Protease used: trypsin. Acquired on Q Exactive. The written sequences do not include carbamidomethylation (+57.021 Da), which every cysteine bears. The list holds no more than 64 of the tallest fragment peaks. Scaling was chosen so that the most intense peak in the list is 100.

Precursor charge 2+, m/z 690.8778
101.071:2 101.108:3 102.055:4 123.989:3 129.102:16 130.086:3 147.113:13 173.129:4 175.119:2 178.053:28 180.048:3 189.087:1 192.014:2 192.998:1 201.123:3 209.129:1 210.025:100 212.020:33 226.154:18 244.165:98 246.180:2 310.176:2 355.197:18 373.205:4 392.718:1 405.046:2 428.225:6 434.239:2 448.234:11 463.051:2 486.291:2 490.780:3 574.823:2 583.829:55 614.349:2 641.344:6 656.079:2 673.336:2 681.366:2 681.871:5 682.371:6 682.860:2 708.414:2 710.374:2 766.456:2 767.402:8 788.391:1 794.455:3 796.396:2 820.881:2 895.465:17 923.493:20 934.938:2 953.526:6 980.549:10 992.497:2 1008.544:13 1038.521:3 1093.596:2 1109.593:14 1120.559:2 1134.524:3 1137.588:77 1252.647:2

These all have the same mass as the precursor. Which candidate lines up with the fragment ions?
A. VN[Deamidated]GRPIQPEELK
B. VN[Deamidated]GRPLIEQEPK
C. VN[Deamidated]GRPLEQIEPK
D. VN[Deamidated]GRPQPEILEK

Choice C, VN[Deamidated]GRPLEQIEPK. Matched b and y ions: 6 for A, 9 for B, 14 for C and 6 for D.

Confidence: very strong, 99%
Fragment annotation: 101.07 [Imm-Q], 101.11 [Imm-K], 102.06 [Imm-E], 129.10 [y1-H2O+], 130.09 [y1-NH3+], 147.11 [y1+], 226.15 [y2-H2O+], 244.17 [y2+], 355.20 [y3-H2O+], 373.21 [y3+], 428.23 [b4+], 448.23 [b8++], 486.29 [y4+], 574.82 [y10-H2O++], 583.83 [y10++], 614.35 [y5+], 641.34 [y11++], 681.87 [precursor-H2O++], 682.37 [precursor-H2O++ 13C], 710.37 [internal-PLEQIE], 767.40 [b7+], 895.47 [b8+], 953.53 [y8+], 980.55 [a9+], 1008.54 [b9+], 1109.59 [a10+], 1120.56 [b10-NH3+], 1137.59 [b10+]